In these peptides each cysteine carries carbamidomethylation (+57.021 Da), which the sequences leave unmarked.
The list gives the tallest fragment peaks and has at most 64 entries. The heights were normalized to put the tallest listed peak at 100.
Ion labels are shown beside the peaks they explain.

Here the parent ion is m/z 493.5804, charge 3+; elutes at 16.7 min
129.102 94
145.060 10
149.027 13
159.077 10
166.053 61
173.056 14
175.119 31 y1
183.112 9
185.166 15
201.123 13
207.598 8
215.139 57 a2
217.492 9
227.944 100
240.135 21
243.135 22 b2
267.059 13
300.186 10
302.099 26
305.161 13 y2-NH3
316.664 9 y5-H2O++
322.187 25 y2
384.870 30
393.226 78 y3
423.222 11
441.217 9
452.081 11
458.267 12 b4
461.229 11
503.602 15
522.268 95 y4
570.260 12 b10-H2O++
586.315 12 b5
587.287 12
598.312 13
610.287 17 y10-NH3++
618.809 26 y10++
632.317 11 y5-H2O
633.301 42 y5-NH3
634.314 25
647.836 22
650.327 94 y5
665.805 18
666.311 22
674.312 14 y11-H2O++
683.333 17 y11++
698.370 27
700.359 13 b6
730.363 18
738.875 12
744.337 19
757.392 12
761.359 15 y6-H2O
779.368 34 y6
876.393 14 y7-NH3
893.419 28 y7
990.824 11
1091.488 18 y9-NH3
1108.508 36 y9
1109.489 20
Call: LEKSQNEQEAFR
Est. probability: 99%
Not ruled out: nothing close
Precursor mass error: +2.2 ppm
Stretches of unproven order: none

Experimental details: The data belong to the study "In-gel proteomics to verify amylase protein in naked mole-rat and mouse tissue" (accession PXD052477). Organisms in this study: Mus musculus and Heterocephalus glaber. Experimental condition: extract: in-gel tryptic digest. enzyme=trypsin. MS instrument: Orbitrap Exploris 480 | fragmentation: HCD.